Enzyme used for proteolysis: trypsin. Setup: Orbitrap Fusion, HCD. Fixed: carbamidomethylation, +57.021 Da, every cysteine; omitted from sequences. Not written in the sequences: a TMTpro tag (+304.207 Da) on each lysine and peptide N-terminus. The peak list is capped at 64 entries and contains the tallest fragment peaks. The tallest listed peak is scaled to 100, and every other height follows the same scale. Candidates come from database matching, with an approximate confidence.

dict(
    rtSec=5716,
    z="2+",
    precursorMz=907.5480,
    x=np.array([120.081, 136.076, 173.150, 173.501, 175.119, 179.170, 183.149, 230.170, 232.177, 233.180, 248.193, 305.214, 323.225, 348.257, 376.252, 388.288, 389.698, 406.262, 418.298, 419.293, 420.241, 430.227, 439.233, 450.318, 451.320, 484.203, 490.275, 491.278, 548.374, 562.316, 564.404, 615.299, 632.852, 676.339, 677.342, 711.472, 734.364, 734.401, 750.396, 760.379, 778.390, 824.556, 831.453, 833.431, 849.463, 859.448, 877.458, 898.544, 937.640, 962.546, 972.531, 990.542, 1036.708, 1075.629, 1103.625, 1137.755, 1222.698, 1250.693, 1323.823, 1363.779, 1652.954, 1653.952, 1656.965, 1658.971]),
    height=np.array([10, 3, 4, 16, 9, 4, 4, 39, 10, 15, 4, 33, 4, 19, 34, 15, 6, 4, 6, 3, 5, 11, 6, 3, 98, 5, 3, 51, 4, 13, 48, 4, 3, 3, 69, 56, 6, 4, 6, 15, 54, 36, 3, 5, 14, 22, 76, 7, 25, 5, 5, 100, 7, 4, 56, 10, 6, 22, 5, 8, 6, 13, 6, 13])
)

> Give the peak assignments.
y(1): 451.320
y(2): 564.404
y(3): 711.472
y(4): 824.556
y(5): 937.640
y(6): 1036.708
y(7): 1137.755
y(9): 1323.823
b(1): 376.252
b(2): 491.278
b(3): 562.316
b(4): 677.342
b(5): 778.390
b(6): 877.458
b(7): 990.542
b(8): 1103.625
b(9): 1250.693
b(10): 1363.779
b(5)-H2O: 760.379
b(6)-H2O: 859.448
b(7)-H2O: 972.531
a(1): 348.257
a(5): 750.396
a(6): 849.463
a(7): 962.546
a(8): 1075.629
a(9): 1222.698
p-H2O 2+: 898.544
imm. F: 120.081
whole tag: 305.214

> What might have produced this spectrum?
1. ADADTVLLFLK (confidence 99%)

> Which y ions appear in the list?
y1, y2, y3, y4, y5, y6, y7 and y9.

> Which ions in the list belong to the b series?
b1, b2, b3, b4, b5, b6, b7, b8, b9 and b10.

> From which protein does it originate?
Sacsin (Sacs, D4A1D3), residues 300 to 310 (other genes whose proteins hold it: 1).